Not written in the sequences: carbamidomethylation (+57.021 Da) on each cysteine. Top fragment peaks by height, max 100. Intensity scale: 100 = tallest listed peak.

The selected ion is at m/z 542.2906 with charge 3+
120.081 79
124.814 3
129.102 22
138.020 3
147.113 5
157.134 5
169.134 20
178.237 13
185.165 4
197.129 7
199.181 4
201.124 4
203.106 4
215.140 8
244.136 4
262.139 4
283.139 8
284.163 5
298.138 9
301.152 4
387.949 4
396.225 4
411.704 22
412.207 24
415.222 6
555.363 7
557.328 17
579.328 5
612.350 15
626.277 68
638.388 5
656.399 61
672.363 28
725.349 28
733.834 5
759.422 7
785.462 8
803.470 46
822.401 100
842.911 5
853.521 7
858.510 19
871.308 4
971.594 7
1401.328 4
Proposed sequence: KLN[Deamidated]TVVFPVSYNDK, 0.95
Mods: deamidation on N3
Elemental formula: C75H117N17O23
Calculated mass: 1623.8508 Da
Bonds covered: 7 of 13
Neutral mass: 1623.850 Da
Order not fixed by the main ion series: K1-V5, S10-N12
Ions assigned: 147.113 (y1), 262.139 (y2), 626.277 (y5), 725.349 (y6), 822.401 (y7), 411.704 (y7 2+), 557.328 (b5), 656.399 (b6), 803.470 (b7), 129.102 (y1-H2O), 638.388 (b6-H2O), 785.462 (b7-H2O), 169.134 (int. PV-CO), 197.129 (int. PV), 201.124 (int. TV), 284.163 (int. PVS), 415.222 (int. N[Deamidated]TVV), 120.081 (Imm-F)

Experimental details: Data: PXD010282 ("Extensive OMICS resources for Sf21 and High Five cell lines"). Species listed for the study: Spodoptera frugiperda and Trichoplusia ni. Sample conditions: strain: High Five; material: cells; extract: tryptic peptides, high pH reversed-phase prefractionated; method: MaxQuant Andromeda peak list, HCD FTMS. Protease used: trypsin. The peak lists were processed by MaxQuant, which moves fragments of known charge to their 1+ m/z.